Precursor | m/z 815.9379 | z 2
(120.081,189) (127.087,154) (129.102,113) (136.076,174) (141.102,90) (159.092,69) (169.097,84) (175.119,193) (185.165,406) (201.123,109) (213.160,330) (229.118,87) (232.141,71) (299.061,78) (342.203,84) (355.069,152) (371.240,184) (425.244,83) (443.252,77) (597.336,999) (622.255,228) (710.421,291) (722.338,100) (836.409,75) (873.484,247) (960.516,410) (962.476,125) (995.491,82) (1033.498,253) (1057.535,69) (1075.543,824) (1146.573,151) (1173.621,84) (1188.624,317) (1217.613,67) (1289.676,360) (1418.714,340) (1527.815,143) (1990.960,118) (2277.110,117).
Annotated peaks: 175.119: y1 +R, 371.240: y3 +PV, 597.336: y5 +PE, 710.421: y6 +I, 873.484: y7 +Y, 960.516: y8 +S, 1075.543: y9 +D, 1188.624: y10 +L, 1289.676: y11 +T, 1418.714: y12 +E, 213.160: b2 +LV, 342.203: b3 +E, 443.252: b4 +T, 1057.535: y9-H2O, 425.244: b4-H2O, 185.165: a2, 201.123: int(VE-CO), 229.118: int(VE), 136.076: imm. Y
Call: LVETLDSYIPEPVR, 99%
Monoisotopic mass: 1629.8614 Da
Intensity explained: 69%
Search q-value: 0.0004
Protein match: Elongation factor Tu (tufA, P09591)
Residues: 195-208
Organism: Pseudomonas aeruginosa
Precursor neutral mass: 1629.861 Da
Residues the ladder does not order: L1-V2, P10-E11, P12-V13

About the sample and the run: Species sampled: Pseudomonas aeruginosa BWHPSA046. Experimental condition: strain: PAO1; material: total cell lysate; extract: streptavidin enrichment of desthiobiotin-clicked proteins. Digestion enzyme: trypsin. Tandem mass spectra were obtained on Q Exactive Plus. The software merged each recognised isotope cluster into one peak at charge 1.